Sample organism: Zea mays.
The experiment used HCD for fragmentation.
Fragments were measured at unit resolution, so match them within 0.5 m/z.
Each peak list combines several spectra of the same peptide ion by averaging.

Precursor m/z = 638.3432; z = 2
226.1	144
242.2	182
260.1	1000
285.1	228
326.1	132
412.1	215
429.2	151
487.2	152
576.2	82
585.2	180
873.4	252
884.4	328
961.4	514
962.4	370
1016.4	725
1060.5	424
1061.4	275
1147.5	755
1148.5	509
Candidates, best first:
1. KSVGDLTEADLK (confidence 0.90)
PTMs: none | Chemical formula: C54H94N14O21 | Theoretical neutral mass: 1274.6718 Da | Cleavages seen: 5 of 11 | Residues the ladder does not order: G4-D5, L6-D10, L11-K12
Assigned peaks: y2 = 260.1, y9 = 961.4, y10 = 1060.5, y11 = 1147.5, b5 = 487.2, b10 = 1016.4, y2-H2O = 242.2, y4-NH3 = 429.2, a9 = 873.4, y9+i = 962.4, y10+i = 1061.4, y11+i = 1148.5